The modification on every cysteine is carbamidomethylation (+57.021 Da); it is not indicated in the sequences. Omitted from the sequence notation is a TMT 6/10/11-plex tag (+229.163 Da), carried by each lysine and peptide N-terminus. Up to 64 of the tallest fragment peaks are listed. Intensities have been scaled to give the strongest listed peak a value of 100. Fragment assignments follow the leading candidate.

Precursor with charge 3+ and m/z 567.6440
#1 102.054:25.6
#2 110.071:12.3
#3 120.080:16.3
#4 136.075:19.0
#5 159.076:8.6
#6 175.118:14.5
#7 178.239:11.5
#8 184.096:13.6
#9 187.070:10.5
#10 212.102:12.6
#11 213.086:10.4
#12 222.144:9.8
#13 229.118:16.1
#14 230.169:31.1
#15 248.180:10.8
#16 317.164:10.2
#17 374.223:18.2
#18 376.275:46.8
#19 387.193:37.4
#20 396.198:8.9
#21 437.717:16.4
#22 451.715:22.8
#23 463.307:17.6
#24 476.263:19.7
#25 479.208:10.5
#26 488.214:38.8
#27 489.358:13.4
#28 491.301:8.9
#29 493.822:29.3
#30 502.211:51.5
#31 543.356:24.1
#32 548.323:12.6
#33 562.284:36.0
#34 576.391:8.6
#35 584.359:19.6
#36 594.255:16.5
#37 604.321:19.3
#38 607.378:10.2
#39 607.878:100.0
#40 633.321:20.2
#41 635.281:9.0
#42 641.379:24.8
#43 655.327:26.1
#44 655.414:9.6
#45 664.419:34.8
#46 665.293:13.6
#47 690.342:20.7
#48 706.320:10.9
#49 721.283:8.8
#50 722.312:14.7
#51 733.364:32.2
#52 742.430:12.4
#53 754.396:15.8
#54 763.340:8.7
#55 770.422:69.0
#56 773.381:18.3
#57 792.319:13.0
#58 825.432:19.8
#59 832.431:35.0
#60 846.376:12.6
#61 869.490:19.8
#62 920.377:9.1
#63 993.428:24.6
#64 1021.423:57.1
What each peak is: 102.054 = immonium E; 175.118 = y1; 230.169 = cleaved tag; 374.223 = b2; 476.263 = y4; 584.359 = b4; 604.321 = y5; 641.379 = b5; 733.364 = y6; 742.430 = a6; 770.422 = b6; 832.431 = y7; 869.490 = b7
Shortlist:
1. GSPLGEVVEQGIMR	99%
PTMs: only the fixed ones
Molecular formula: C70[13C]4H126N19[15N]O23S
Calculated mass: 1699.9130 Da
Precursor mass error: -1.7 ppm
From protein: Small ribosomal subunit protein mS29 (DAP3, A0ABI7WXA9)
Position in protein: 263-276
Protein's organism: Felis catus
Neutral mass: 1699.910 Da
Order not fixed by the main ion series: G1-S2, P3-L4, G11-M13

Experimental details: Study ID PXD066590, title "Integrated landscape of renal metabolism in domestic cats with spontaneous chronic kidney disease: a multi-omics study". Biological source: Felis catus. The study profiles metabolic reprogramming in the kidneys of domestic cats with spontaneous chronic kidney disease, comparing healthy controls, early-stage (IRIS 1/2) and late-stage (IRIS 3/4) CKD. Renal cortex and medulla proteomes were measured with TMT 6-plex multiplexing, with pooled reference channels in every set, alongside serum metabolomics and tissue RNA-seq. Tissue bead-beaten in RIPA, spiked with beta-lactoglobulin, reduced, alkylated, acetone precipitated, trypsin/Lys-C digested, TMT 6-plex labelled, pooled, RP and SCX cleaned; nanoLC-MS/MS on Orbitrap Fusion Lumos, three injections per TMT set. Sample conditions: material: kidney cortex. The enzyme used for digestion was trypsin. Source instrument: Orbitrap Fusion Lumos.